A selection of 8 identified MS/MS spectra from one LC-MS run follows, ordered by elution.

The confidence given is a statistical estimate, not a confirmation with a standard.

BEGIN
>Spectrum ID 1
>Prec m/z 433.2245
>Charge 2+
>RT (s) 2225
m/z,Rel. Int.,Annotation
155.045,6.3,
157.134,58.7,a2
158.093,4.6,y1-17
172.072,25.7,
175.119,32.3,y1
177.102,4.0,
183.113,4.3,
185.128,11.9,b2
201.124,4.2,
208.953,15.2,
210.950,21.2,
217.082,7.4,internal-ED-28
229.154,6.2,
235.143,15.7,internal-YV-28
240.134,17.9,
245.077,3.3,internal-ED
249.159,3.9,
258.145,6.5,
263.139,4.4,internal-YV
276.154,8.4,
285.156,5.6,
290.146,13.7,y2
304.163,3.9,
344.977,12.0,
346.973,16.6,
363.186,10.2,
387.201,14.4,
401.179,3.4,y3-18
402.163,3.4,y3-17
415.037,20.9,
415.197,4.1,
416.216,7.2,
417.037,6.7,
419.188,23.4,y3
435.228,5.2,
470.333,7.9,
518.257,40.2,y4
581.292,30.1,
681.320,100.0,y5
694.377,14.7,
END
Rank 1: ALYVEDR
Assignment confidence: near certain, 99%

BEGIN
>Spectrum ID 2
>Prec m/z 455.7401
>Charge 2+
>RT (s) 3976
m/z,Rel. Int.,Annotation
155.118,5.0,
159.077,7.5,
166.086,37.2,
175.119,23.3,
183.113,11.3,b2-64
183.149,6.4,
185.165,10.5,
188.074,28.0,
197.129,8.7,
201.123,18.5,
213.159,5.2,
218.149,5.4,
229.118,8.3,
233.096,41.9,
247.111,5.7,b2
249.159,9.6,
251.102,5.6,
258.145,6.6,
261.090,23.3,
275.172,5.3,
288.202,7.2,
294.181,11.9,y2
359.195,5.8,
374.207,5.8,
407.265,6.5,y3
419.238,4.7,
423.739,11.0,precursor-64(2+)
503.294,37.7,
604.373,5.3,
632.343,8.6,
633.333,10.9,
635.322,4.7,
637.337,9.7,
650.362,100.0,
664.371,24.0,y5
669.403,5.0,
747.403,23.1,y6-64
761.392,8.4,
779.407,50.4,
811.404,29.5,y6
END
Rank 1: VM(+15.99)EQLFK
Assignment confidence: very likely, 90%

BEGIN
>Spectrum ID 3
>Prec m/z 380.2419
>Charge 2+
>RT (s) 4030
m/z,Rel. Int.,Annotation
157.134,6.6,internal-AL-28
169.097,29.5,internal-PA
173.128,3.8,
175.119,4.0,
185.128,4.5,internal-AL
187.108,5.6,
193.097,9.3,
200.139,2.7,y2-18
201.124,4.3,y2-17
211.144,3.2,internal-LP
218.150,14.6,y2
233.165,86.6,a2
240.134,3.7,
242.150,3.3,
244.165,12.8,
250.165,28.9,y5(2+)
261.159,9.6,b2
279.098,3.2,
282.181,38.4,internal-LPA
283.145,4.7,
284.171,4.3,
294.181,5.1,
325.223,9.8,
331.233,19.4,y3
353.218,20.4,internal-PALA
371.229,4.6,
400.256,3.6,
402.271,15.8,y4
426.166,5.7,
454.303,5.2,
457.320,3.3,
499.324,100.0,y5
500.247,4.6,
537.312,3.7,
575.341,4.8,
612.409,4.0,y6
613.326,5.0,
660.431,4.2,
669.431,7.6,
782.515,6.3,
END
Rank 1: FLPALAK
Assignment confidence: near certain, 99%

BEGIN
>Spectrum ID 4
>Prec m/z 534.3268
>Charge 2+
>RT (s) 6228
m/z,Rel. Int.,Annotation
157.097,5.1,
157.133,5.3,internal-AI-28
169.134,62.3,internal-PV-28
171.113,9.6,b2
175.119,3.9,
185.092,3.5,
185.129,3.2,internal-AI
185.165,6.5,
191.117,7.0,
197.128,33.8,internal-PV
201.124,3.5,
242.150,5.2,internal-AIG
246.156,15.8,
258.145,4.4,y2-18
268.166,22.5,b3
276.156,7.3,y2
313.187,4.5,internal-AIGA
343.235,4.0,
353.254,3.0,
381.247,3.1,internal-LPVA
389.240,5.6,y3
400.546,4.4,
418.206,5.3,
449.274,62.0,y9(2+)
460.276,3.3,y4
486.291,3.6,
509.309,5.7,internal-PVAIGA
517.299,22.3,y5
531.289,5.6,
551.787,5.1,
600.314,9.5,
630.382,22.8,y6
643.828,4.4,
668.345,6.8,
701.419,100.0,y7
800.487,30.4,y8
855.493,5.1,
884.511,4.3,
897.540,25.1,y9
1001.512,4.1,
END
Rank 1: GLPVAIGALEK
Assignment confidence: near certain, 99%

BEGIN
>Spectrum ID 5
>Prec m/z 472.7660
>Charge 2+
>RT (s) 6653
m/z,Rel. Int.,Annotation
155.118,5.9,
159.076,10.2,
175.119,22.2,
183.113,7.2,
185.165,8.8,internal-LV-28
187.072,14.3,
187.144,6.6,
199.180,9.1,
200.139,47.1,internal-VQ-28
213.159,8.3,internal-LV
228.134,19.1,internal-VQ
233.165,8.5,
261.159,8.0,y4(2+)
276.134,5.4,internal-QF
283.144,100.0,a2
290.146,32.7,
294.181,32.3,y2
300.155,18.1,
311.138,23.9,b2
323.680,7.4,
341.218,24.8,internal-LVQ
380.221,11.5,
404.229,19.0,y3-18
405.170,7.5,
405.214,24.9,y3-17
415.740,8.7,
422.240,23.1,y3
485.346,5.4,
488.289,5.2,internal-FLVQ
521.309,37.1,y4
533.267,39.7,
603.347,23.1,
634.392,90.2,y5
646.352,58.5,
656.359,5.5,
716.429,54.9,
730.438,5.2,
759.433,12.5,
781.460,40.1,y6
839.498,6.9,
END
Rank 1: YFLVQFK
Assignment confidence: near certain, 99%

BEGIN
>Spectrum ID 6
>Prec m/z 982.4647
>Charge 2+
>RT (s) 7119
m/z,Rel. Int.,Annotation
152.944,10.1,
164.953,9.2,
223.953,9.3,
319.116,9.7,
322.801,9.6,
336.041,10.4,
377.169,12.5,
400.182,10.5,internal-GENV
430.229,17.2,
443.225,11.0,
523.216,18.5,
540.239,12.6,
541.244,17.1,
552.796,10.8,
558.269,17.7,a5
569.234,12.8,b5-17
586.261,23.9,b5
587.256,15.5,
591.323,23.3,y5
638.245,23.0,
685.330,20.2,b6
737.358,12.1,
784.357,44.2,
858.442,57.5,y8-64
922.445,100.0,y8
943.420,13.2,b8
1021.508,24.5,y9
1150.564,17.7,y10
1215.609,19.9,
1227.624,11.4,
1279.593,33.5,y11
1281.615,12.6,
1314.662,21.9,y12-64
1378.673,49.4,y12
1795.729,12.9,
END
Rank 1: WGENVVEEVPSM(+15.99)PGVYR
Assignment confidence: very likely, 90%

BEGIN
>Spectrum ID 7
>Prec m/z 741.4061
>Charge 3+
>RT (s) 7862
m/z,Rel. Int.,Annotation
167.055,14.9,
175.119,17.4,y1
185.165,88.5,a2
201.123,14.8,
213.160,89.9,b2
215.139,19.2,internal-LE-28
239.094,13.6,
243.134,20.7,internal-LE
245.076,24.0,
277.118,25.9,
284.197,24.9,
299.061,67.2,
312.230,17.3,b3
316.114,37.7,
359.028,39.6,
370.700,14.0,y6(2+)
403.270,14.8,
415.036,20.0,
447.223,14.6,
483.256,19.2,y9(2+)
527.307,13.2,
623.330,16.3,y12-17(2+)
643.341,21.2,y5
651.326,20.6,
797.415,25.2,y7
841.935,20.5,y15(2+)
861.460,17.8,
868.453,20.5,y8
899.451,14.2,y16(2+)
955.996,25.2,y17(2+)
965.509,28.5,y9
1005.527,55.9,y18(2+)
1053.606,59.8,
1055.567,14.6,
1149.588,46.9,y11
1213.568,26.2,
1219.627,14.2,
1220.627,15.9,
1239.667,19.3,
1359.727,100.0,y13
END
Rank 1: IVVIDWHPLPSPAGPPLEER
Assignment confidence: near certain, 99%

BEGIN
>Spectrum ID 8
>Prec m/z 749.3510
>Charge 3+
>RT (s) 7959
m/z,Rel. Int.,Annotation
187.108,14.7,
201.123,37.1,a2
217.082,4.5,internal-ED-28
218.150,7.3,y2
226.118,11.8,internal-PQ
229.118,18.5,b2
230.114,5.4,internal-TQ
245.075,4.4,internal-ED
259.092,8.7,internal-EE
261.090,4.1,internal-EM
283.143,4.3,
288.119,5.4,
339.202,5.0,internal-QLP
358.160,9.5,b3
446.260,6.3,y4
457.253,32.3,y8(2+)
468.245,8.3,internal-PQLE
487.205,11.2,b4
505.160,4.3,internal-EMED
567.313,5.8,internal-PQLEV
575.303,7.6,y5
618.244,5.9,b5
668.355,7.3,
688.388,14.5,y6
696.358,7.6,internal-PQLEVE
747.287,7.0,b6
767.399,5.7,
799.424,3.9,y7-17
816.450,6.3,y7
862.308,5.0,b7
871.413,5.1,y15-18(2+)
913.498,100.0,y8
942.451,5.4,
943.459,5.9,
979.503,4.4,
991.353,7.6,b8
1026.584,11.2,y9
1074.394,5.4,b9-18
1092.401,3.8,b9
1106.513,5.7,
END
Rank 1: DLEEMEDETQLPQLEVEAK
Assignment confidence: near certain, 99%

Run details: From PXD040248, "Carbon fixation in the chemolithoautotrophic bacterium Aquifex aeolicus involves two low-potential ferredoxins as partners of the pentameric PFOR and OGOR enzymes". Organism of origin: Aquifex aeolicus. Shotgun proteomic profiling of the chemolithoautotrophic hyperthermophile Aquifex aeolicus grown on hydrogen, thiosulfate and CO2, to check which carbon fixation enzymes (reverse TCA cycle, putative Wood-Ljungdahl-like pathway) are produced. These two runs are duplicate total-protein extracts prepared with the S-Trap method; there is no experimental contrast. Cells lysed, total soluble and membrane proteins solubilised in 5% SDS, trypsin digested on S-Trap micro columns; nano-LC C18 (EASY-spray) on Q Exactive Plus, top-10 data-dependent acquisition, Proteome Discoverer/Sequest search. The sample: strain: VF5; material: cells; medium: SME mineral medium with thiosulfate under H2/CO2; time: late exponential phase; extract: total protein extract (5% SDS), S-Trap digestion. Protein cleavage by trypsin. Fragmentation was carried out by HCD.